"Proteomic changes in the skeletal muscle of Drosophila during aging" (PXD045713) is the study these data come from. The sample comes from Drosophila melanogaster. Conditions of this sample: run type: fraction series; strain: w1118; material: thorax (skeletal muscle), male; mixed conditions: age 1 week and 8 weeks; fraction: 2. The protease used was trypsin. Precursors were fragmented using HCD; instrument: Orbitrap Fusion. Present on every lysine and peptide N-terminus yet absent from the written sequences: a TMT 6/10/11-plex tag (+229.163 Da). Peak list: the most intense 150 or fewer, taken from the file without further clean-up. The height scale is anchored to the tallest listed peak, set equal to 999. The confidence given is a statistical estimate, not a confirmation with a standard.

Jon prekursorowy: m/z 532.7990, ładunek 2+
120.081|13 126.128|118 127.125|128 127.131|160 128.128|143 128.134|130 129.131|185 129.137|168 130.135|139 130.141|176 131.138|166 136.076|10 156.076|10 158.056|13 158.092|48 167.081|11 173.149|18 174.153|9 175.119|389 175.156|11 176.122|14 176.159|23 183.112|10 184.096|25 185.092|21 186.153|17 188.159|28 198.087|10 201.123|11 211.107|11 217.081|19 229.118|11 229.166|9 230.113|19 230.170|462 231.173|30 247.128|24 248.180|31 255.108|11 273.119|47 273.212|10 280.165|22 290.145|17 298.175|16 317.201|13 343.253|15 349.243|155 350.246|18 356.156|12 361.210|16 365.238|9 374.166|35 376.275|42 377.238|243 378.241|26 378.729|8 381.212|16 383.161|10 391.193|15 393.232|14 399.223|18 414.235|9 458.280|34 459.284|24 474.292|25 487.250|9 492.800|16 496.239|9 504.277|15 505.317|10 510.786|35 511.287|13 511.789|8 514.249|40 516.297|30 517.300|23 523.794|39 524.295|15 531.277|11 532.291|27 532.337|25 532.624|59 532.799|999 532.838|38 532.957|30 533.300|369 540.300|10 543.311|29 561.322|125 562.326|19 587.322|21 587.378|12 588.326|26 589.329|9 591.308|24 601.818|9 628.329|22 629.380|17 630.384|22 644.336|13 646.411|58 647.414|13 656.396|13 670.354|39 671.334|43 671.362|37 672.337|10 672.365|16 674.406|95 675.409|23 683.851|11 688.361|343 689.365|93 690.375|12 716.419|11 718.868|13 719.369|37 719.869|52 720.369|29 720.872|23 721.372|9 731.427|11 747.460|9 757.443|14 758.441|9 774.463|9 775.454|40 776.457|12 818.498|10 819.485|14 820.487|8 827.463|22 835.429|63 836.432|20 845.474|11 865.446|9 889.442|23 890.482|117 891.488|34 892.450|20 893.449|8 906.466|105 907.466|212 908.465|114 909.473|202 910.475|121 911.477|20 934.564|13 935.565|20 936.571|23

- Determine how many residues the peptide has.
  Number of residues: 7.

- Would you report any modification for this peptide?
  No, nothing to report.

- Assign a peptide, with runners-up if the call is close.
    FPSLTDR (near certain, 99%)

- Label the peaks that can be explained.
  F immonium at 120.08; reporter ion at 126.13; reporter ion at 127.13; reporter ion at 127.13; reporter ion at 128.13; reporter ion at 128.13; reporter ion at 129.13; reporter ion at 129.14; reporter ion at 130.14; reporter ion at 130.14; reporter ion at 131.14; y1-NH3 at 158.09; int PS-H2O at 167.08; y1 at 175.12; y1 M+1 at 176.12; int SL-H2O at 183.11; int PS at 185.09; int SL at 201.12; int TD at 217.08; cleaved tag at 230.17; cleaved tag M+1 at 231.17; y2-NH3 at 273.12; int PSL-H2O at 280.17; y2 at 290.15; int PSL at 298.18; a1 at 349.24; a1 M+1 at 350.25; y3-NH3 at 374.17; b1 at 377.24; b1 M+1 at 378.24; y3 at 391.19; int PSLT at 399.22; b2 at 474.29; y4-NH3 at 487.25; y4 at 504.28; int PSLTD at 514.25; precursor-H2O++ at 523.79; precursor-H2O++ M+1 at 524.30; precursor++ at 532.80; precursor++ M+1 at 533.30; b3-H2O at 543.31; b3 at 561.32; b3 M+1 at 562.33; y5 at 591.31; a4 at 646.41; a4 M+1 at 647.41; b4-H2O at 656.40; y6-H2O at 670.35; y6-NH3 at 671.33; y6-NH3 M+1 at 672.34; b4 at 674.41; b4 M+1 at 675.41; y6 at 688.36; y6 M+1 at 689.37; a5 at 747.46; b5-H2O at 757.44; b5-H2O M+1 at 758.44; b5 at 775.45; b5 M+1 at 776.46; b6 at 890.48; b6 M+1 at 891.49